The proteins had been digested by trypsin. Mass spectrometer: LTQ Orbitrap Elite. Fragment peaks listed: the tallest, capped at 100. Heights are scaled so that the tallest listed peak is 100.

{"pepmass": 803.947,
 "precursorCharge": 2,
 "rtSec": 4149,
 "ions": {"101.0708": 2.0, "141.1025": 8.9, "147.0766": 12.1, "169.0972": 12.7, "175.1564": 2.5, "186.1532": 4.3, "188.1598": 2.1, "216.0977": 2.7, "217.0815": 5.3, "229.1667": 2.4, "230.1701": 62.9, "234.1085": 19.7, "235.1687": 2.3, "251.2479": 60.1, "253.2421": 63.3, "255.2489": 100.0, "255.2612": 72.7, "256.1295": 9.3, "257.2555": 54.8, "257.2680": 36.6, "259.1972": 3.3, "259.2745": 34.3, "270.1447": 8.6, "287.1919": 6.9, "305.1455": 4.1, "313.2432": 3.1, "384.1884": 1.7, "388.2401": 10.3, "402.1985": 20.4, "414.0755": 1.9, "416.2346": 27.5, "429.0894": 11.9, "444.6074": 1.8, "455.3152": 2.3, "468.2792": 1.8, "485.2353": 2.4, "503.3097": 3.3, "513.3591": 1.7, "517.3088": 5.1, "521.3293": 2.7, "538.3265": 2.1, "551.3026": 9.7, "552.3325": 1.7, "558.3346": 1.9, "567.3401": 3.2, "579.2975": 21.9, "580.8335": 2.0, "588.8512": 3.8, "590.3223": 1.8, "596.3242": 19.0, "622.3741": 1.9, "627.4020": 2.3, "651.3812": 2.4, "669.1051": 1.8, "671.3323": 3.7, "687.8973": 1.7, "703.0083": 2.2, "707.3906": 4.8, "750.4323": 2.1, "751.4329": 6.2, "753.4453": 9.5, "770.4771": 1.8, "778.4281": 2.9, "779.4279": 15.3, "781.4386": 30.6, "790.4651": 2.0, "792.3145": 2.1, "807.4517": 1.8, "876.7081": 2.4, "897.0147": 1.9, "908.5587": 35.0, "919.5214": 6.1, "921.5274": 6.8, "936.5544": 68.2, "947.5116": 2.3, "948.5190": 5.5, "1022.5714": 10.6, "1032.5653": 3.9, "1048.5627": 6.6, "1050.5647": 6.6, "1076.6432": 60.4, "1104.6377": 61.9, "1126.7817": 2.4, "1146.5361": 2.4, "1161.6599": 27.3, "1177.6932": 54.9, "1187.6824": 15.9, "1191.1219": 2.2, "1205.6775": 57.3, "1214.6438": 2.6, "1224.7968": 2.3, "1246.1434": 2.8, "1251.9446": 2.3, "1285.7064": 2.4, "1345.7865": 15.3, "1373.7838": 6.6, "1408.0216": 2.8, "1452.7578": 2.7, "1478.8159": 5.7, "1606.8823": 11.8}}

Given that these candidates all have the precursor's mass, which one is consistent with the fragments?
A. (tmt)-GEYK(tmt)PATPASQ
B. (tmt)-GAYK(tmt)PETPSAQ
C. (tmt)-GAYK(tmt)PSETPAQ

Option A, (tmt)-GEYK(tmt)PATPASQ. Ion matches (b and y): 12 for A, 6 for B and 2 for C.

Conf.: confident
Matched peaks: {"101.07": "Imm-Q", "147.08": "y(1)", "216.10": "y(2)-18", "217.08": "y(2)-17", "230.17": "whole tag", "234.11": "y(2)", "256.13": "internal-PAS", "259.20": "a(1)", "270.14": "internal-PAT", "287.19": "b(1)", "305.15": "y(3)", "384.19": "y(4)-18", "388.24": "a(2)", "402.20": "y(4)", "416.23": "b(2)", "485.24": "y(5)-18", "517.31": "b(5)^2", "551.30": "a(3)", "579.30": "b(3)", "627.40": "internal-K(tmt)PAT", "671.33": "y(7)", "908.56": "a(4)", "919.52": "b(4)-17", "936.55": "b(4)", "1076.64": "a(6)", "1104.64": "b(6)", "1187.68": "b(7)-18", "1345.79": "a(9)", "1373.78": "b(9)", "1606.88": "precursor"}